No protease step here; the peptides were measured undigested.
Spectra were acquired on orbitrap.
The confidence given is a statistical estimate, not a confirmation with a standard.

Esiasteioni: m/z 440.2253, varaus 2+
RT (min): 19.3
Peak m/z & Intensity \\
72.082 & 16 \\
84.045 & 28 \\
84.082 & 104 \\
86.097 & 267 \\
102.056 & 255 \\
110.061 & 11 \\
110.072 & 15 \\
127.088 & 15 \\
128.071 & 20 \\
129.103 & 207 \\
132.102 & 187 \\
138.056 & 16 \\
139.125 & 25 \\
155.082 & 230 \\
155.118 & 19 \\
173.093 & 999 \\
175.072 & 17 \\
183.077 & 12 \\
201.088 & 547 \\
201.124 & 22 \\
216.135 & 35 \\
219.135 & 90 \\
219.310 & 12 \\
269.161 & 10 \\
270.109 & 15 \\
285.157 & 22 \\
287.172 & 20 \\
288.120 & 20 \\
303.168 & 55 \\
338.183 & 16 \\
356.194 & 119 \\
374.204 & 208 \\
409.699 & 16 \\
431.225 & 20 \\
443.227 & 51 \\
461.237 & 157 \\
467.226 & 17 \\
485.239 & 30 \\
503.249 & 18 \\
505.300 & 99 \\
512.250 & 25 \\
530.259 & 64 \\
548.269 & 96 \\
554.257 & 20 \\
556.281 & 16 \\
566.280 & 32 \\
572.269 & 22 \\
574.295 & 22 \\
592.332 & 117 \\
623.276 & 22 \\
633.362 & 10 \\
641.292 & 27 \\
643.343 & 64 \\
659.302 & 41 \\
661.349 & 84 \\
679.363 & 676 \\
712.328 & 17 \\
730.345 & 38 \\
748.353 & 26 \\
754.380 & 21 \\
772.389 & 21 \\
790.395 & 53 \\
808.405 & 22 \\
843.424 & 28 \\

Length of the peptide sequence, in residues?
9 residues in total.

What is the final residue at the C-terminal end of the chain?
L/I, that is, leucine or isoleucine.

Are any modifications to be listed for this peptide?
No, none.

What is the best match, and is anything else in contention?
AESSKASSI
Reliability: confident, 99%

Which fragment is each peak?
a2 at 173.09, y7 at 679.36, b2 at 201.09, L/I immonium at 86.10, E immonium at 102.06, internal SSKA at 374.20, y1 at 132.10, y6 at 592.33, K-NH3 immonium at 84.08, y5 at 505.30, y2 at 219.14, y7-H2O at 661.35, internal SSK at 303.17, y8-H2O at 790.40, b8-H2O at 730.35, internal SK at 216.14, b5-H2O at 485.24, E-H2O immonium at 84.05, b8 at 748.35, internal SSK-H2O at 285.16, y2-H2O at 201.12, y8 at 808.41, prec-H2O^2+ at 431.23, internal SKA at 287.17, b3 at 288.12, b5 at 503.25, internal SS at 175.07, b3-H2O at 270.11, b2-H2O at 183.08, internal SKA-H2O at 269.16

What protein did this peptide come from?
CAP-Gly domain-containing linker protein 1 (CLIP1, P30622), residues 813 to 821.

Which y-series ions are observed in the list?
y1, y2, y5, y6, y7 and y8.

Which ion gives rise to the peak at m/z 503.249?
The peak at m/z 503.249 comes from b5, that is, the first 5 residues (AESSK), charge 1+.